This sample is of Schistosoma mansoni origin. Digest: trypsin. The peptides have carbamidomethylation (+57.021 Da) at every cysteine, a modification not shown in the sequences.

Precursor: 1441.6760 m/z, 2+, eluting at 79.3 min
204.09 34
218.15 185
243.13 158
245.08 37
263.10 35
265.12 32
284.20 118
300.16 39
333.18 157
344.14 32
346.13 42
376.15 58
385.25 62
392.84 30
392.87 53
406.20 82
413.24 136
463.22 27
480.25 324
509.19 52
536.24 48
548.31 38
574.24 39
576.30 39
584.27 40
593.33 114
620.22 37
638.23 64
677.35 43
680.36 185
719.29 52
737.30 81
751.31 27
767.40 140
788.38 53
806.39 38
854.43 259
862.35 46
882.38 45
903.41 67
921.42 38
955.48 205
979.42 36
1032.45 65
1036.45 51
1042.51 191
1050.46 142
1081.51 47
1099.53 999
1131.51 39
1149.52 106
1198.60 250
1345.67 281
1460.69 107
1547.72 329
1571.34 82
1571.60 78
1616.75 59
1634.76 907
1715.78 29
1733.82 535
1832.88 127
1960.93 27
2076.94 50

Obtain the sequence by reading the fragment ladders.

The 2+ precursor ion, m/z 1441.6760, has neutral mass 2881.337 Da.

The y series is read from the C-terminus and starts from water plus a proton (19.018):
y2 218.15: +199.13 = a gap that fits A + K (order open)
y3 333.18: +115.03 = D
y4 480.25: +147.07 = F
y5 593.33: +113.08 = L/I
y6 680.36: +87.03 = S
y7 767.40: +87.04 = S
y8 854.43: +87.03 = S
y9 955.48: +101.05 = T
y10 1042.51: +87.03 = S
y11 1099.53: +57.02 = G
y12 1198.60: +99.07 = V
y13 1345.67: +147.07 = F
y14 1460.69: +115.02 = D
y15 1547.72: +87.03 = S
y16 1634.76: +87.04 = S
y17 1733.82: +99.06 = V
y18 1832.88: +99.06 = V
MH+ - last y ion: 1049.46 = an unread stretch

Start at 1.007 (a proton) and follow the b series from the N-terminus:
b ion 284.20: +283.19 = an unread stretch
b ion 413.24: +129.04 = E
b ion 576.30: +163.06 = Y
b ion 677.35: +101.05 = T
b ion 806.39: +129.04 = E
b ion 921.42: +115.03 = D
b ion 1050.46: +129.04 = E
b ion 1149.52: +99.06 = V

These singly charged ions give only part of the sequence: [283.19]EYTEDEVVSSDFVGSTSSSLFD[199.13]. Each L may be isoleucine.

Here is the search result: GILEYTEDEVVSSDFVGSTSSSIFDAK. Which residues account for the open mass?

283.19: GIL, 283.190 by calculation
199.13: AK, 199.132 by calculation
Total: 2881.339 Da calculated, 2881.337 Da from the precursor.

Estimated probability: 0.99
Ion assignments: 218.15 [y2] | 333.18 [y3] | 480.25 [y4] | 593.33 [y5] | 680.36 [y6] | 767.40 [y7] | 854.43 [y8] | 955.48 [y9] | 1042.51 [y10] | 1099.53 [y11] | 1198.60 [y12] | 1345.67 [y13] | 1460.69 [y14] | 1547.72 [y15] | 1634.76 [y16] | 1733.82 [y17] | 1832.88 [y18] | 284.20 [b3] | 413.24 [b4] | 576.30 [b5] | 677.35 [b6] | 806.39 [b7] | 921.42 [b8] | 1050.46 [b9] | 1149.52 [b10] | 463.22 [y4-NH3] | 1081.51 [y11-H2O] | 1616.75 [y16-H2O] | 788.38 [b7-H2O] | 903.41 [b8-H2O] | 1032.45 [b9-H2O] | 1131.51 [b10-H2O] | 385.25 [a4] | 548.31 [a5] | 243.13 [internal LE] | 245.08 [internal ED] | 263.10 [internal DF] | 265.12 [internal YT] | 344.14 [internal DEV] | 346.13 [internal TED] | 406.20 [internal LEY] | 509.19 [internal YTED]